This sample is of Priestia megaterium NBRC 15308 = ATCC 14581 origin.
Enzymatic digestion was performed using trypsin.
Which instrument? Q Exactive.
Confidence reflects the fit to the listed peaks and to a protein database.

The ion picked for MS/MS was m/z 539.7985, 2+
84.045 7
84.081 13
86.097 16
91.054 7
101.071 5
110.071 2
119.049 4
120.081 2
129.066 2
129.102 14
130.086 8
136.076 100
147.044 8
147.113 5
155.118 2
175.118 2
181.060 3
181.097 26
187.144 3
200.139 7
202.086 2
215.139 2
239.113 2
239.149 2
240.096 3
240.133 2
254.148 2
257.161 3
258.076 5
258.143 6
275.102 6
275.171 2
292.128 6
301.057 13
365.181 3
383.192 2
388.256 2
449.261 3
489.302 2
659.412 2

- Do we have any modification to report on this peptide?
  The answer is no.

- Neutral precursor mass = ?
  The neutral mass is 1077.582 Da, from (m/z − 1.00728) × 2.

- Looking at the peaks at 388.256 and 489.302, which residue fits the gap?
  Difference 101.046, in line with threonine (T) (residue mass 101.048).

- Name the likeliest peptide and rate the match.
  YQQGLTLQK (99%)

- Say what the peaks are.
  147.113 y1 | 275.171 y2 | 388.256 y3 | 489.302 y4 | 659.412 y6 | 292.128 b2 | 129.102 y1-18 | 130.086 y1-17 | 257.161 y2-18 | 258.143 y2-17 | 449.261 y8-18(2+) | 275.102 b2-17 | 187.144 internal-LT-28 | 215.139 internal-LT | 84.045 imm(Q-17) | 84.081 imm(K-17) | 86.097 imm(L/I) | 101.071 imm(Q) | 136.076 imm(Y)

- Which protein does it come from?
  Nuclease SbcCD subunit C (BG04_2934, A0A0B6ALL3), residues 398 to 406.

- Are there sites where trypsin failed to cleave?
  Zero.